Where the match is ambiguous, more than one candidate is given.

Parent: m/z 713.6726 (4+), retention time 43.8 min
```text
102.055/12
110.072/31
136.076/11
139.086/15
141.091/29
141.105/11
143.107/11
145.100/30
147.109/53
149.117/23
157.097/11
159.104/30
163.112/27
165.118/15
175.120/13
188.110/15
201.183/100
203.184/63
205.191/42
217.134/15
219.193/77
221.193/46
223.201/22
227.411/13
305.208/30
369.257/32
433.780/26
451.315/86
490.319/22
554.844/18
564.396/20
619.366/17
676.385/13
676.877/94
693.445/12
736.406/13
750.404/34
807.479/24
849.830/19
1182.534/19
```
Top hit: (itraq8)-K(itraq8)ELEEDFIK(itraq8)NELK(itraq8) [99%]
Mods: an iTRAQ 8-plex tag on the N-terminus, an iTRAQ 8-plex tag on K1, an iTRAQ 8-plex tag on K9 and an iTRAQ 8-plex tag on K13 | Monoisotopic mass: 2850.6777 Da | Mass error: -5.8 ppm | Bond coverage: 11 of 12 | Precursor neutral mass: 2850.661 Da | Residues the ladder does not order: I8-K9
Fragment ions:
451.315,y1
564.396,y2
693.445,y3
807.479,y4
369.257,b1²⁺
433.780,b2²⁺
490.319,b3²⁺
554.844,b4²⁺
619.366,b5²⁺
676.877,b6²⁺
750.404,b7²⁺
676.385,int K(itraq8)NE
102.055,E immonium
305.208,intact tag

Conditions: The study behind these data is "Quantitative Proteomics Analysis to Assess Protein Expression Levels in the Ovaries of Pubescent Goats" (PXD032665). In terms of species, the sample is from Capra hircus. Conditions of this sample: strain: Anhui white goat; material: ovary; itraq mix: prepubertal and pubertal ovaries. The protease used was trypsin. Analysis was carried out on Q Exactive HF.